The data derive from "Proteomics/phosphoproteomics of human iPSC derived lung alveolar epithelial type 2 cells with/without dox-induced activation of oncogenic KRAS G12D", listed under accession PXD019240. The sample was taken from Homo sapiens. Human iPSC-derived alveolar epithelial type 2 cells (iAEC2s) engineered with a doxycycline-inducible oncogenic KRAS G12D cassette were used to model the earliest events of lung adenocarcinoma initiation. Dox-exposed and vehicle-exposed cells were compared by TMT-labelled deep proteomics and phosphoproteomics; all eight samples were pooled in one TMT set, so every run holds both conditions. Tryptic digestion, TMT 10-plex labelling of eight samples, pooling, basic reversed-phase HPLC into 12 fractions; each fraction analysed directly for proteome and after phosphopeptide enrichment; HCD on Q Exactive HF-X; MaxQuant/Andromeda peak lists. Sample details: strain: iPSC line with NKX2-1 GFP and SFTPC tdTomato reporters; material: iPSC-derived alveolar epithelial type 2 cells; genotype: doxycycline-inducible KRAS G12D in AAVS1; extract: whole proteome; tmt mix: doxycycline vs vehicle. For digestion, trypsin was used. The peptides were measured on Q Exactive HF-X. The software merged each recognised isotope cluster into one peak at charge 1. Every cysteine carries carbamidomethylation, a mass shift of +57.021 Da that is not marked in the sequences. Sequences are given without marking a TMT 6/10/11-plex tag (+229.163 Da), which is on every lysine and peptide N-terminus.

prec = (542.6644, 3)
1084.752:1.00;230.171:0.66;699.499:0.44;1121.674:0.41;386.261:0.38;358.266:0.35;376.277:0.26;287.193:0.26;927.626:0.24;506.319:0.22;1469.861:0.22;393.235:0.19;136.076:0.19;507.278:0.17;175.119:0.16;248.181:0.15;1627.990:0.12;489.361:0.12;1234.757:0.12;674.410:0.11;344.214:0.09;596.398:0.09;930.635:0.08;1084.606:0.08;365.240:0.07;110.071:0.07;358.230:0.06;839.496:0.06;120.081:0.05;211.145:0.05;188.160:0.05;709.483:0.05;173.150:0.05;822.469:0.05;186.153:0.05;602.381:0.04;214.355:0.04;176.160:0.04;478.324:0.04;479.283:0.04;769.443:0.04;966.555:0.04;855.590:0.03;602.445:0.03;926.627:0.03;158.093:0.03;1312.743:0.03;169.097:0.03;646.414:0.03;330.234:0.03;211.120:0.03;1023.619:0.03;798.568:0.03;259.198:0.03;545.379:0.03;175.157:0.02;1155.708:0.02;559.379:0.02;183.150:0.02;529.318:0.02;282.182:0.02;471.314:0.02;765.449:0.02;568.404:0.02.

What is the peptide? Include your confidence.
YLPALGYSKR (almost certain)

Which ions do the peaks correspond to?
136.076 → imm Y
158.093 → y1-17
175.119 → y1
230.171 → intact tag
365.240 → a1
393.235 → b1
478.324 → a2
506.319 → b2
602.381 → y3-17
646.414 → a4
674.410 → b4
765.449 → y4-17
822.469 → y5-17
839.496 → y5
1023.619 → y7

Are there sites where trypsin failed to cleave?
1 (after K9).

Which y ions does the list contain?
y1, y5 and y7.

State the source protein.
Tyrosine--tRNA ligase, cytoplasmic (YARS1, P54577), residues 198 to 207.

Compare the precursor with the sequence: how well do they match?
Calculated m/z 542.6642 implies an error of +0.4 ppm.